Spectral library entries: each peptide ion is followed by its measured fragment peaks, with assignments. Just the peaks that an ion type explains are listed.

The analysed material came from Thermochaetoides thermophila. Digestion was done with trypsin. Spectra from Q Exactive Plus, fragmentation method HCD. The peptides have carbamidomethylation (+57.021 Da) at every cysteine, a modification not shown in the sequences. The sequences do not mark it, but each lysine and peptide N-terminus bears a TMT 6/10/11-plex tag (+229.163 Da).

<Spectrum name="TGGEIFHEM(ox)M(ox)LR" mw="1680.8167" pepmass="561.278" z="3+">
<MZ>574.302 687.386 110.071 834.453 539.946 120.080 230.169 647.317 392.691 784.376 175.118 806.455 711.313 486.261 518.276 659.392 550.783 466.225 546.307 424.690 848.374 931.442 445.261 624.298 995.443 288.201 498.224 582.268</MZ>
<height>100 83 79 77 66 45 36 34 31 29 24 18 16 15 15 13 12 11 11 10 9 9 7 6 5 5 5 5</height>
<annotation>"b4" "b5" "imm(H)" "b6" "parent-CH4SO+++" "imm(F)" "tag ion" "y5-CH4SO" "y6-CH4SO++" "y6-CH4SO" "y1" "a6" "y5" "b7++" "y4-CH4SO" "a5" "b8++" "y7-CH4SO++" "a4" "y6++" "y6" "y7-CH4SO" "b3" "b9++" "y7" "y2" "y7++" "y4"</annotation>
</Spectrum>
Posterior probability: 99%

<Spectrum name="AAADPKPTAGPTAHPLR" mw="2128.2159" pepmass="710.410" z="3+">
<MZ>786.463 558.307 1117.609 506.812 230.170 704.741 848.471 175.118 455.316 777.955 301.207 804.461 872.989 919.506 791.450 385.255 372.244 978.048 605.863 443.281 641.381 777.457 368.227 915.017 669.891 1020.555 768.942 737.936 110.071 1100.588 273.212 879.493 724.456 795.451 427.324 522.313</MZ>
<height>100 76 26 13 11 7 6 6 5 4 4 3 3 3 3 3 3 3 3 3 3 3 2 2 2 2 2 2 2 2 2 2 1 1 1 1</height>
<annotation>"y13++" "b4" "y11" "b6++" "tag ion" "parent-NH3+++" "y8" "y1" "int(PK)" "y13-NH3++" "b1" "b13++" "b14++" "y9" "y7" "y3" "b2" "b16++" "b8++" "b3" "b9++" "y13-H2O++" "y3-NH3" "y16++" "b10++" "y10" "b12++" "y12++" "imm(H)" "y11-NH3" "a1" "y15++" "int(PKPTA)" "b13-H2O++" "int(PK-CO)" "y4"</annotation>
</Spectrum>
Posterior probability: 99%

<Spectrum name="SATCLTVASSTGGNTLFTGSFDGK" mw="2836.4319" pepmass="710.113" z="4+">
<MZ>120.080 433.296 548.323 845.438 839.445 863.447 940.495 376.275 649.317 1087.559 230.170 762.401 695.391 782.424 962.514 1033.554 273.119 133.043 489.286 978.993 1069.550 1120.579 922.478 821.434 330.140 292.129 944.509</MZ>
<height>100 94 75 65 59 58 53 49 45 41 39 38 32 28 26 26 18 17 14 14 14 13 10 10 10 9 8</height>
<annotation>"imm(F)" "y2" "y3" "b6-H2O" "y6" "b6" "y7" "y1" "b4" "y8" "tag ion" "b5" "y4" "y5" "b7" "b8" "int(GNT)" "imm(C(cam))" "b3" "y18-H2O++" "y8-H2O" "b9" "y7-H2O" "y6-H2O" "int(TGGN)" "int(GSF)" "b7-H2O"</annotation>
</Spectrum>
Posterior probability: 99%

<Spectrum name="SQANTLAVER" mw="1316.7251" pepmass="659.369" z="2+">
<MZ>175.118 915.507 731.387 230.169 650.859 844.471 1143.614 1001.536 650.364 873.477 1014.577 630.340 317.201 802.439 287.134 445.259 516.297 713.376 289.206 688.398 386.202 474.265 158.092 816.477 304.161 587.353 488.301 229.118 417.265 112.087 826.463 403.228 785.417 984.509 703.392 898.484 457.238 887.518 427.249 143.118 1115.621 171.112 602.347 157.108</MZ>
<height>100 94 65 60 53 48 45 36 33 32 30 27 27 22 21 20 17 15 14 11 11 10 9 9 8 8 8 7 7 7 6 6 6 6 6 5 5 4 3 3 3 3 3 3</height>
<annotation>"y1" "b7" "b5" "tag ion" "parent-NH3++" "b6" "b9" "y9" "parent-H2O++" "y8" "b8" "b4" "b1" "y7" "y2-NH3" "b2" "b3" "b5-H2O" "a1" "y6" "y3-NH3" "y4" "y1-NH3" "a6" "y2" "y5" "a3" "int(VE)" "a2" "imm(R-NH3)" "b6-H2O" "y3" "y7-NH3" "y9-NH3" "a5" "b7-NH3" "y4-NH3" "a7" "b2-H2O" "int(AV-CO)" "a9" "int(AV)" "a4" "y1-H2O"</annotation>
</Spectrum>
Posterior probability: 99%